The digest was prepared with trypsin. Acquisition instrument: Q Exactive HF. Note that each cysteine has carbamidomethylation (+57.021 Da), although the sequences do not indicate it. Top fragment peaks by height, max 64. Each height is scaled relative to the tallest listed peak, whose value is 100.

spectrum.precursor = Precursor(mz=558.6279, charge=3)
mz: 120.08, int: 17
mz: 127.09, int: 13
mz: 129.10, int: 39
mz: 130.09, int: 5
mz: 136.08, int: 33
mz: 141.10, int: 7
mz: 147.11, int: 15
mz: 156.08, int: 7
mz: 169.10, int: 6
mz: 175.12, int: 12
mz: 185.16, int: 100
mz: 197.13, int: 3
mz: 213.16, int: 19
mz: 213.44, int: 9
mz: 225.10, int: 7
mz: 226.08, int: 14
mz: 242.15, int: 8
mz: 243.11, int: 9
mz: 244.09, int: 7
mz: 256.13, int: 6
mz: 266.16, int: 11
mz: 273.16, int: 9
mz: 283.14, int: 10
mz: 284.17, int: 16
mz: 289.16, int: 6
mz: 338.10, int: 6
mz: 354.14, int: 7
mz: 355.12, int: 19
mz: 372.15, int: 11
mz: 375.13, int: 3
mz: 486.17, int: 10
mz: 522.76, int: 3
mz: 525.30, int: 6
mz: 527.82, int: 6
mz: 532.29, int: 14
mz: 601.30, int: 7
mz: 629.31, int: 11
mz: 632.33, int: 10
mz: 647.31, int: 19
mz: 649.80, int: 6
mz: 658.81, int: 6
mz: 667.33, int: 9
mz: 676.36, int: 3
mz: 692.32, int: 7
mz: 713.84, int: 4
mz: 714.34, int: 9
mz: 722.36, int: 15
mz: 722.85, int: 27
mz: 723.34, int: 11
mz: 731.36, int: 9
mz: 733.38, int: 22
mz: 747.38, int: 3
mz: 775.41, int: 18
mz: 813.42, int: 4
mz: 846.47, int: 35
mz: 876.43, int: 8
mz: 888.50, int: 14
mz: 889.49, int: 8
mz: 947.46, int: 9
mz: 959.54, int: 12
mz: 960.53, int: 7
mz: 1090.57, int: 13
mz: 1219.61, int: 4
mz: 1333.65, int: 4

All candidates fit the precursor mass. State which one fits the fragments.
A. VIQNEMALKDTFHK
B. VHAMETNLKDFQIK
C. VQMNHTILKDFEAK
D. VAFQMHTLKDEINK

Answer: A
Matching the b and y ions to the spectrum gives 13 for A, 1 for B, 1 for C and 3 for D.

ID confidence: 99%
Peak labels:
* 147.11 = y1
* 284.17 = y2
* 532.29 = y4
* 647.31 = y5
* 775.41 = y6
* 888.50 = y7
* 959.54 = y8
* 1090.57 = y9
* 1219.61 = y10
* 1333.65 = y11
* 667.33 = y11^2
* 731.36 = y12^2
* 213.16 = b2
* 129.10 = y1-H2O
* 130.09 = y1-NH3
* 266.16 = y2-H2O
* 629.31 = y5-H2O
* 601.30 = y10-H2O^2
* 658.81 = y11-NH3^2
* 722.36 = y12-H2O^2
* 722.85 = y12-NH3^2
* 185.16 = a2
* 226.08 = NE-H2O internal
* 242.15 = IQ internal
* 243.11 = QN internal
* 244.09 = NE internal
* 354.14 = QNE-H2O internal
* 372.15 = QNE internal
* 375.13 = NEM internal
* 120.08 = immonium F